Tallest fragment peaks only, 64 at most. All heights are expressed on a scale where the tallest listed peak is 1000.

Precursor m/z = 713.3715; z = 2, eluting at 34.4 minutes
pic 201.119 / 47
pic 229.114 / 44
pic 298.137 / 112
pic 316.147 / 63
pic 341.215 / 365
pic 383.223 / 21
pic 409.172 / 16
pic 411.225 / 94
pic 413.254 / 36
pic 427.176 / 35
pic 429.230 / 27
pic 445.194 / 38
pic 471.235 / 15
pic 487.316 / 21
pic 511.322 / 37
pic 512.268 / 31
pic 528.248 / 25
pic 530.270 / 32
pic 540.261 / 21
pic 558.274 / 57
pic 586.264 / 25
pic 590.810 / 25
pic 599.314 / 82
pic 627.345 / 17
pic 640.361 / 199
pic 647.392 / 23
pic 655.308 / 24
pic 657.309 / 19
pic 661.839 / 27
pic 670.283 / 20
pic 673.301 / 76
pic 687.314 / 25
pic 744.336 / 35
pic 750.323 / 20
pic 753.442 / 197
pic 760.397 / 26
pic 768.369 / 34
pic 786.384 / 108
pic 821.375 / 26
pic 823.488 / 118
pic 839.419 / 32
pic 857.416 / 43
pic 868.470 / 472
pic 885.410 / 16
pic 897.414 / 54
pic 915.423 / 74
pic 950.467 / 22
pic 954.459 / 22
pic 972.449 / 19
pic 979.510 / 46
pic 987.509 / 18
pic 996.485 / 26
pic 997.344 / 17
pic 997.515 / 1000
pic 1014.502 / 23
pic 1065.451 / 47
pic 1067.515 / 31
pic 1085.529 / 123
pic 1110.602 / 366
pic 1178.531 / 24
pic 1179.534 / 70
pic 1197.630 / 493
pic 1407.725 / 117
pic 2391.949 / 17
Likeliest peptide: DLSIEDIEVAPPK [secure]
Calculated monoisotopic mass: 1424.7399 Da; Error: -8.0 ppm; Intensity explained: 79%; Bonds covered: 9 of 12; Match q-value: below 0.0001; Organism: Periconia digitata; Observed mass: 1424.728 Da; Order not fixed by the main ion series: D1-L2, P11-K13
Assigned peaks:
* 201.119 = a2
* 229.114 = b2
* 298.137 = b3-H2O
* 316.147 = b3
* 341.215 = y3
* 411.225 = b4-H2O
* 429.230 = b4
* 511.322 = y5
* 540.261 = b5-H2O
* 558.274 = b5
* 590.810 = y11-NH3++
* 599.314 = y11++
* 640.361 = y6
* 673.301 = b6
* 753.442 = y7
* 768.369 = b7-H2O
* 786.384 = b7
* 868.470 = y8
* 897.414 = b8-H2O
* 915.423 = b8
* 979.510 = y9-H2O
* 996.485 = b9-H2O
* 997.515 = y9
* 1014.502 = b9
* 1067.515 = b10-H2O
* 1085.529 = b10
* 1110.602 = y10
* 1197.630 = y11

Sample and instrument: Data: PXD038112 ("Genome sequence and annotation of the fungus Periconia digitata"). The biological material was derived from Periconia digitata. Recorded for this sample: strain: Y3 (CNCM I-4278); material: mycelium. Proteins were cut into peptides with trypsin. The data come from timsTOF Pro.